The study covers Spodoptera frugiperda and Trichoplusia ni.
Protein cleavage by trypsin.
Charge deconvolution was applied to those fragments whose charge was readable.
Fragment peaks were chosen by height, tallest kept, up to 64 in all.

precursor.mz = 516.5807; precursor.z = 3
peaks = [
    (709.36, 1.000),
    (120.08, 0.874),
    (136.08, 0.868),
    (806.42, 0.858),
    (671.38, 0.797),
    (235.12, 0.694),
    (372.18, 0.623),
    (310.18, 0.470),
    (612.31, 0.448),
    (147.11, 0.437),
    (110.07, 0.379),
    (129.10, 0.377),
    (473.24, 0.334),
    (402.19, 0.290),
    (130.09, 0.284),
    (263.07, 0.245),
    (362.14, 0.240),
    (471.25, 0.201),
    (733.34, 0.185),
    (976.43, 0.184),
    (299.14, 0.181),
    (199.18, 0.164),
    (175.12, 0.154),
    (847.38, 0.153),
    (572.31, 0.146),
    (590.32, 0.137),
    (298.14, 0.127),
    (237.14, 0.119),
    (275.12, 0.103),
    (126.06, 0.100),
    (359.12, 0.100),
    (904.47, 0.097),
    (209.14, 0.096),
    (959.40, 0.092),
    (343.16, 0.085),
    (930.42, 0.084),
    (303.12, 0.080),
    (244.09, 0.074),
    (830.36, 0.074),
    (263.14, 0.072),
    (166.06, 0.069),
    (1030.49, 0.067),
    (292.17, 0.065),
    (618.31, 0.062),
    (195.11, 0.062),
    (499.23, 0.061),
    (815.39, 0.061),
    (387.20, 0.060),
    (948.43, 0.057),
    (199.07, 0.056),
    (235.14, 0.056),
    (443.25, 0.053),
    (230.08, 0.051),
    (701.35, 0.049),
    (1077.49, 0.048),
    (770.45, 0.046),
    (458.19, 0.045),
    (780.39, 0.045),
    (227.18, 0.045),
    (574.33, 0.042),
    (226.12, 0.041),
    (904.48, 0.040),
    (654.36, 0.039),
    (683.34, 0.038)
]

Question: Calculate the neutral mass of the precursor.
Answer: The m/z less the proton mass (1.00728), all multiplied by 3, is 1546.720 Da.

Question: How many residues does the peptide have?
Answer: Number of residues: 12.

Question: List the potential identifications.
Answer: PHHVFDNEVYYK (99%)

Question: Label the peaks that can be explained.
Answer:
immonium H 110.07
immonium F 120.08
y1-H2O 129.10
y1-NH3 130.09
immonium Y 136.08
y1 147.11
internal HV-CO 209.14
internal DN 230.08
b2 235.12
internal VY-CO 235.14
internal HV 237.14
internal NE 244.09
internal VY 263.14
internal HH 275.12
y2-H2O 292.17
y2 310.18
internal NEV 343.16
internal DNE 359.12
b3 372.18
a4 443.25
internal DNEV 458.19
b4 471.25
y3 473.24
internal HVFD 499.23
y4 572.31
a5 590.32
b5 618.31
y5-H2O 683.34
y5 701.35
b6 733.34
y6 815.39
b7-NH3 830.36
b7 847.38
y7 930.42
a8 948.43
b8-NH3 959.40
b8 976.43
y8 1077.49

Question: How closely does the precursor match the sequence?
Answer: Computed m/z 516.5808, giving -0.1 ppm error.

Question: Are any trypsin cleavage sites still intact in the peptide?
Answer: None were missed.

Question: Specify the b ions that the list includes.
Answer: b2, b3, b4, b5, b6, b7 and b8.

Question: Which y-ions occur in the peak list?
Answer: y1, y2, y3, y4, y5, y6, y7 and y8.